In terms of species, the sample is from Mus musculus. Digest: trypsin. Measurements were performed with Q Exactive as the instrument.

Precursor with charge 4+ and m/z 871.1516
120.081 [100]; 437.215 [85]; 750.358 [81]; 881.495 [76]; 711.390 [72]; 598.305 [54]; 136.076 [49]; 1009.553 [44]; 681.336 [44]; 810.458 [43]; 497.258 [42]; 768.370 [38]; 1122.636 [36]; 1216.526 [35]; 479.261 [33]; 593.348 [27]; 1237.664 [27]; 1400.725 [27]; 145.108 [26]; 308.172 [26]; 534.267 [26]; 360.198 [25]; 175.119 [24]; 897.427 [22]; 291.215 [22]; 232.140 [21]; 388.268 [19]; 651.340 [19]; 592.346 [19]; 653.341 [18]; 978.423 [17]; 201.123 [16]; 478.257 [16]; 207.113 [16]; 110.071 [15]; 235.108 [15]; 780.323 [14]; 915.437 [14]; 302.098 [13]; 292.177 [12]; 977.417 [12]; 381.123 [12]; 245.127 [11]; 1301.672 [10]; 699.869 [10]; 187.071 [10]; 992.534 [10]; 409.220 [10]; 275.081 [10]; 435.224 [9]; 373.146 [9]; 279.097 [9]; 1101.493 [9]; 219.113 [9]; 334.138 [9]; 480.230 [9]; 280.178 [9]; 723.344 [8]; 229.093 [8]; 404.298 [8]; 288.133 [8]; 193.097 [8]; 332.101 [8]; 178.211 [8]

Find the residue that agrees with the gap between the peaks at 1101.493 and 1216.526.
The residue matching the gap of 115.033 is aspartate (D), residue mass 115.027.

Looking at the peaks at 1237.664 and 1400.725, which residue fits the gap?
They sit 163.061 apart, and that matches tyrosine (Y) (residue mass 163.063).

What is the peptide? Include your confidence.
{"[iTRAQ4plex]-YEPFSFADDIGSNNC[Carbamidomethyl]GYYDLQAVLTHQGR": 0.99}

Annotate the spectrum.
110.071 [imm. H]; 120.081 [imm. F]; 136.076 [imm. Y]; 145.108 [whole tag]; 175.119 [y1]; 187.071 [AD internal]; 207.113 [FS-CO internal]; 219.113 [FA internal]; 229.093 [NN internal]; 232.140 [y2]; 235.108 [FS internal]; 245.127 [PF internal]; 275.081 [NC[Carbamidomethyl] internal]; 279.097 [YD internal]; 280.178 [a1]; 302.098 [ADD internal]; 308.172 [b1]; 332.101 [NC[Carbamidomethyl]G internal]; 334.138 [FAD internal]; 360.198 [y3]; 373.146 [GSNN internal]; 381.123 [C[Carbamidomethyl]GY internal]; 409.220 [a2]; 437.215 [b2]; 480.230 [y4-NH3]; 497.258 [y4]; 534.267 [b3]; 598.305 [y5]; 653.341 [a4]; 681.336 [b4]; 711.390 [y6]; 750.358 [b5-H2O]; 768.370 [b5]; 810.458 [y7]; 881.495 [y8]; 897.427 [b6-H2O]; 915.437 [b6]; 992.534 [y9-NH3]; 1009.553 [y9]; 1101.493 [b8]; 1122.636 [y10]; 1216.526 [b9]; 1237.664 [y11]; 1400.725 [y12]

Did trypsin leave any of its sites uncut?
There are none.

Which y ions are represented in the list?
y1, y2, y3, y4, y5, y6, y7, y8, y9, y10, y11 and y12.